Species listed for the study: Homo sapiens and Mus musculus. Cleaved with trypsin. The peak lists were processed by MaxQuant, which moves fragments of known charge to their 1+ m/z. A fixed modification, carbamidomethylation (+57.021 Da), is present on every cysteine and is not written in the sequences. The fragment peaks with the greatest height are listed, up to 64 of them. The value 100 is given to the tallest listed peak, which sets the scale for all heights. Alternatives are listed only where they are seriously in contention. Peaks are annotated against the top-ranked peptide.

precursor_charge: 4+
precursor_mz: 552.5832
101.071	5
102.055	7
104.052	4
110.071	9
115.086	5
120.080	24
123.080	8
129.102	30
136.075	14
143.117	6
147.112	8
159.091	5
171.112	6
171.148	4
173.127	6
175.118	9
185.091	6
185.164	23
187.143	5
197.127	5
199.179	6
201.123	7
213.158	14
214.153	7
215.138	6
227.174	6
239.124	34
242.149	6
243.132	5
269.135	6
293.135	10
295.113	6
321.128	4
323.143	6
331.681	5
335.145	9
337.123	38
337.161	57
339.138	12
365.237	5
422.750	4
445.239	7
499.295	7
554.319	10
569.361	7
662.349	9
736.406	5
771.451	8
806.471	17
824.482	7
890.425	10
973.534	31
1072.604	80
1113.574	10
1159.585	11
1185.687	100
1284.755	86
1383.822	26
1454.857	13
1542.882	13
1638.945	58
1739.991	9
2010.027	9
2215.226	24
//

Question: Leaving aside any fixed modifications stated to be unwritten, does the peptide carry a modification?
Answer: No modification to report.

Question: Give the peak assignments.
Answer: 175.12 is y1 +R | 365.24 is y6^2 | 422.75 is y7^2 +D | 973.53 is y8 +E | 1072.60 is y9 +V | 1185.69 is y10 +I | 1284.76 is y11 +V | 1383.82 is y12 +V | 1454.86 is y13 +A | 771.45 is y14^2 +S | 1638.95 is y15 +P | 1739.99 is y16 +T | 242.15 is b2 +QL | 569.36 is b5 +LLT | 824.48 is b8 +PSA | 806.47 is b8-H2O | 101.07 is a1 | 214.15 is a2 | 143.12 is int. AV-CO | 171.11 is int. AV | 185.09 is int. PS | 185.16 is int. VI-CO | 187.14 is int. LT-CO | 197.13 is int. LT-H2O | 199.18 is int. LL-CO | 213.16 is int. VI | 215.14 is int. LT | 227.17 is int. LL | 102.06 is imm(E)

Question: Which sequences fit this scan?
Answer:
- QLLLTPSAVVIVEDAKVKQR (99%)

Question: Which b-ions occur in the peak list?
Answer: b2, b5 and b8.

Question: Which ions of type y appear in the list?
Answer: y1, y6, y7, y8, y9, y10, y11, y12, y13, y14, y15 and y16.